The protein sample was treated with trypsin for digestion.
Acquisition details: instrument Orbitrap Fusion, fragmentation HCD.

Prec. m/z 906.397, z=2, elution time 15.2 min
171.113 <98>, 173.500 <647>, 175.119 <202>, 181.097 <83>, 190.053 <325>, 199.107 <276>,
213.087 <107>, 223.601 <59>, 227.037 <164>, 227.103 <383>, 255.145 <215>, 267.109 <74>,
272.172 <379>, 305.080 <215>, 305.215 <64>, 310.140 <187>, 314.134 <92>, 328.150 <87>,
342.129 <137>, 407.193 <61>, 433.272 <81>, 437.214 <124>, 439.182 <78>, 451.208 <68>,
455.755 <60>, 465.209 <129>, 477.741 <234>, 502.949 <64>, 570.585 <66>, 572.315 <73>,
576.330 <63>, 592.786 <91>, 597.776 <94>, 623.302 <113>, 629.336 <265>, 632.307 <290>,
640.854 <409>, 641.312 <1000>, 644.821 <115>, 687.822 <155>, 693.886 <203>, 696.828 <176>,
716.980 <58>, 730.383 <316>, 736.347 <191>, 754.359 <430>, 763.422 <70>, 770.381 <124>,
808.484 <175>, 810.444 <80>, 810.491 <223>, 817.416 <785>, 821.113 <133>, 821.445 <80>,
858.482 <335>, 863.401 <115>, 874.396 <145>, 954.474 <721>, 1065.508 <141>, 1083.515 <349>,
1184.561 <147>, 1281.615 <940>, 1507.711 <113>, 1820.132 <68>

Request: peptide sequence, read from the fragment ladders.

Precursor m/z = 906.397, charge = 2+, neutral mass = 1810.779 Da.

The y series is read from the C-terminus and starts from water plus a proton (19.018):
y1 175.119: +156.101 = R
y2 272.172: +97.053 = P
y 572.315: +300.143 = residues not identified by this step
y 629.336: +57.021 = G
y 730.383: +101.047 = T
y 817.416: +87.033 = S
y 954.474: +137.058 = H
y 1083.515: +129.041 = E
y 1184.561: +101.046 = T
y 1281.615: +97.054 = P
y 1507.711: +226.096 = a gap consistent with E + P
Last y -> MH+ (whole peptide): 304.08 = residues not identified by this step

Starting from a proton (1.007), the b series reads from the N-terminus:
b1 190.053: +189.046 = M(+15.99) with the terminal +42.01
b2 305.080: +115.027 = D

These steps get as far as (ac)-M(ox)D[226.096 Da]PTEHSTG[300.143 Da]PR, leaving the gaps open.

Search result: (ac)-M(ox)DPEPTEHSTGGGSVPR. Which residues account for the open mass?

226.096: PE, 226.095 by calculation
300.143: GGSV, 300.143 by calculation
Whole peptide: calculated 1810.779 Da, measured 1810.779.

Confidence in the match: 0.99
Ion assignments:
  171.113 int(PT-CO)
  175.119 y1
  181.097 int(PT-H2O)
  190.053 b1
  199.107 int(PT)
  213.087 int(DP)
  227.103 int(PE)
  255.145 y2-NH3
  267.109 int(EH)
  272.172 y2
  305.080 b2
  310.140 int(EPT-H2O)
  328.150 int(EPT)
  342.129 int(DPE)
  439.182 int(DPEP)
  465.209 int(PTEH)
  477.741 y10²⁺
  572.315 y6
  592.786 y12²⁺
  629.336 y7
  632.307 y13-H2O²⁺
  641.312 y13²⁺
  696.828 y14-H2O²⁺
  730.383 y8
  754.359 y15²⁺
  817.416 y9
  874.396 parent-CH4SO²⁺
  954.474 y10
  1065.508 y11-H2O
  1083.515 y11
  1184.561 y12
  1281.615 y13
  1507.711 y15